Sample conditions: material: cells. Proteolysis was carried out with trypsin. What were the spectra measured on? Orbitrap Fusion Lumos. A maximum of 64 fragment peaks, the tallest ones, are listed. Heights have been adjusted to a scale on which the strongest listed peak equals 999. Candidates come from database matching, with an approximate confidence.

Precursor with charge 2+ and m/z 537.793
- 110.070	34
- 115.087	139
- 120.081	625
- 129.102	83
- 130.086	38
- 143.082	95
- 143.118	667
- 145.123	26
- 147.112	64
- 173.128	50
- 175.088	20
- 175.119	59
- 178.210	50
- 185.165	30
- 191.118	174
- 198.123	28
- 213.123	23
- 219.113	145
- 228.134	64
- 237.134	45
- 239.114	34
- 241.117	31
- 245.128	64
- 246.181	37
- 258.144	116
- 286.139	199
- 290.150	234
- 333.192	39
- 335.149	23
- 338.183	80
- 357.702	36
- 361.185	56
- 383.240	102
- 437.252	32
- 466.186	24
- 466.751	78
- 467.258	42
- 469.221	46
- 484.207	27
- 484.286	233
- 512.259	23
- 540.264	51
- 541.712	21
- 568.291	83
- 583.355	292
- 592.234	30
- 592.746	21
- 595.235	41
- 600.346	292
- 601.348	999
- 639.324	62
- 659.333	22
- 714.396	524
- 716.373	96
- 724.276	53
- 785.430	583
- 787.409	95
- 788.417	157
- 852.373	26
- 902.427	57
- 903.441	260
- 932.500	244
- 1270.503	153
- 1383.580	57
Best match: AAFAMVTHVK
Estimated probability: 99%
Other candidates: none
PTMs: none | Molecular formula: C49H79N13O12S | Monoisotopic mass: 1073.5692 Da | Matched intensity: 50% | Backbone bonds with an ion: 8 of 9 | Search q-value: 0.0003
Fragment annotation:
- 110.070	34 imm(H)
- 115.087	139 a2
- 120.081	625 imm(F)
- 129.102	83 y1-H2O
- 130.086	38 y1-NH3
- 143.082	95 b2
- 143.118	667 unknown
- 145.123	26 unknown
- 147.112	64 y1
- 173.128	50 unknown
- 175.088	20 unknown
- 175.119	59 unknown
- 178.210	50 unknown
- 185.165	30 unknown
- 191.118	174 int AF-CO
- 198.123	28 unknown
- 213.123	23 unknown
- 219.113	145 int AF
- 228.134	64 unknown
- 237.134	45 int HV
- 239.114	34 int TH
- 241.117	31 unknown
- 245.128	64 unknown
- 246.181	37 y2
- 258.144	116 unknown
- 286.139	199 unknown
- 290.150	234 b3
- 333.192	39 a4
- 335.149	23 unknown
- 338.183	80 int VTH
- 357.702	36 y6++
- 361.185	56 b4
- 383.240	102 y3
- 437.252	32 int VTHV
- 466.186	24 unknown
- 466.751	78 y8++
- 467.258	42 y4-NH3
- 469.221	46 int MVTH
- 484.207	27 unknown
- 484.286	233 y4
- 512.259	23 unknown
- 540.264	51 unknown
- 541.712	21 unknown
- 568.291	83 unknown
- 583.355	292 y5
- 592.234	30 unknown
- 592.746	21 unknown
- 595.235	41 unknown
- 600.346	292 unknown
- 601.348	999 unknown
- 639.324	62 unknown
- 659.333	22 unknown
- 714.396	524 y6
- 716.373	96 unknown
- 724.276	53 unknown
- 785.430	583 y7
- 787.409	95 unknown
- 788.417	157 unknown
- 852.373	26 unknown
- 902.427	57 unknown
- 903.441	260 unknown
- 932.500	244 y8
- 1270.503	153 unknown
- 1383.580	57 unknown